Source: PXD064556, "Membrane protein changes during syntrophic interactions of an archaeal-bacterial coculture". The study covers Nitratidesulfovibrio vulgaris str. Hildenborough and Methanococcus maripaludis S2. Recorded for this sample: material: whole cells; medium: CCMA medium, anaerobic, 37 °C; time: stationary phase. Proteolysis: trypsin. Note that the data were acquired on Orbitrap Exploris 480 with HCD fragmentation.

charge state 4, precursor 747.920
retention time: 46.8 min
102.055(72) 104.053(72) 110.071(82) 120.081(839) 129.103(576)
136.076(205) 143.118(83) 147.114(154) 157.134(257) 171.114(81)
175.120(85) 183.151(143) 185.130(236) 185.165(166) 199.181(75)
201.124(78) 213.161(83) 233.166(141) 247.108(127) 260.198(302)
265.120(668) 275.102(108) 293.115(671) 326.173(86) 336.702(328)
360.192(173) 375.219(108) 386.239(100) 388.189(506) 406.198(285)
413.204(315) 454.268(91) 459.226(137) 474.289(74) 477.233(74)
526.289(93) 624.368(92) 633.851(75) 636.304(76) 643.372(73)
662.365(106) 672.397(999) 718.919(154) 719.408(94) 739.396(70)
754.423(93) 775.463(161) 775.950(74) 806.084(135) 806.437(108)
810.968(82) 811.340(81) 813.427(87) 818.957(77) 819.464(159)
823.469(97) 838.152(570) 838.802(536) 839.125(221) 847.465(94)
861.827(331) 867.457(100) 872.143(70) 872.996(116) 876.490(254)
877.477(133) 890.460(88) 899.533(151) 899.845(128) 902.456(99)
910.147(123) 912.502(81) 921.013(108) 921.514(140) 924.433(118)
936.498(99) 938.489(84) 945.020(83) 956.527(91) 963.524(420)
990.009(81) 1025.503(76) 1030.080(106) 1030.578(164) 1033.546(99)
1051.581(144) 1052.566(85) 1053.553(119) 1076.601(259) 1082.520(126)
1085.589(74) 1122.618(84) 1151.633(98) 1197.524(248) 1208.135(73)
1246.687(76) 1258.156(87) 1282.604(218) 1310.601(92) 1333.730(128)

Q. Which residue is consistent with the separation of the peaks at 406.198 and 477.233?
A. Measured gap 71.035 versus residue mass 71.037: a match to alanine (A).

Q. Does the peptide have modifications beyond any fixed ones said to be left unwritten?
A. None to report.

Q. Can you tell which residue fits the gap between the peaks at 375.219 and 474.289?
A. The distance between the peaks is 99.070, which fits the residue mass of valine (V), 99.068.

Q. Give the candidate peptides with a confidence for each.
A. {"EYIAPIDKGIQDALKSGILSGFPTVDIK": 0.99}

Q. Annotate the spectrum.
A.
147.114 → y1
260.198 → y2
375.219 → y3
474.289 → y4
672.397 → y6
336.702 → y6^2
819.464 → y7
876.490 → y8
963.524 → y9
1076.601 → y10
1246.687 → y12
1333.730 → y13
823.469 → y16^2
945.020 → y18^2
1030.080 → y20^2
1151.633 → y22^2
838.152 → y24^3
861.827 → y25^3
293.115 → b2
406.198 → b3
477.233 → b4
1085.589 → b21^2
1258.156 → b24^2
839.125 → b24^3
872.143 → b25^3
129.103 → y1-H2O
936.498 → y18-NH3^2
275.102 → b2-H2O
388.189 → b3-H2O
459.226 → b4-H2O
102.055 → a1
265.120 → a2
143.118 → internal GI-CO
157.134 → internal IA-CO
171.114 → internal GI
185.130 → internal IA
201.124 → internal LS
326.173 → internal PID
386.239 → internal LKSG
413.204 → internal PTVD
454.268 → internal PIDK
526.289 → internal PTVDI
120.081 → imm(F)
136.076 → imm(Y)
1030.578 → y20^2 isotope

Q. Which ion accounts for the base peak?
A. Identity of m/z 672.397: y6 - the last 6 residues (PTVDIK), charge 1+.

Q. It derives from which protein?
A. Elongation factor G (fusA, Q72CI3, Nitratidesulfovibrio vulgaris), residues 536 to 563.

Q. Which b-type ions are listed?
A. b2, b3, b4, b21, b24 and b25.

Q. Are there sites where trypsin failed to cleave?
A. 2 found, after K8 and K15.